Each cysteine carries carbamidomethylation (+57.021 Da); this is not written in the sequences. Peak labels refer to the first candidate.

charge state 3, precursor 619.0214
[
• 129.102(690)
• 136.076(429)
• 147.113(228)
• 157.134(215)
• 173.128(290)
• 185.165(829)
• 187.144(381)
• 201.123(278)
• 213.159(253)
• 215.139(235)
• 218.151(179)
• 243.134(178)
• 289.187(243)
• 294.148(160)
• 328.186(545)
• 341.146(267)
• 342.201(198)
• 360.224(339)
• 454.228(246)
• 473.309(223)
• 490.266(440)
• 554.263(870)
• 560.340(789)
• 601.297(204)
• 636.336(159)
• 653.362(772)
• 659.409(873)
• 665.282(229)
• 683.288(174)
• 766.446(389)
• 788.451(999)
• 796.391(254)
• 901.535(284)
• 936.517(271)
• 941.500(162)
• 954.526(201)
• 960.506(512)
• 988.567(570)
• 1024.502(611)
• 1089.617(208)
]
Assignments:
788.451 y8+
659.409 y7+
560.340 y6+
653.362 b6+
129.102 y1-H2O+
988.567 y10+
766.446 b7+
187.144 int(IT-CO)
360.224 y4+
901.535 y9+
201.123 y2-NH3+
936.517 b9-H2O+
341.146 int(PEN)
454.228 int(PENI)
289.187 y3+
215.139 int(IT)
147.113 y1+
473.309 y5+
157.134 a2+
1089.617 y11+
954.526 b9+
342.201 int(LEV)
218.151 y2+
243.134 int(LE)
636.336 b6-NH3+
Ranked matches: {"ALKPENITSLEVSLAAAK": "99%"}
Modified residues: none; Precursor error: -2.1 ppm; Matched intensity: 61%; Backbone bonds with an ion: 12 of 17; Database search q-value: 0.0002; Protein: Glucokinase (glcK, D8DZL8); Species: Segatella baroniae; Precursor neutral mass: 1854.042 Da

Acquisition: Sample from Segatella baroniae B14. Experimental condition: strain: B14; material: cells; medium: M2-B. Peptides were generated by digestion with trypsin. MS instrument: Q Exactive HF | fragmentation: HCD.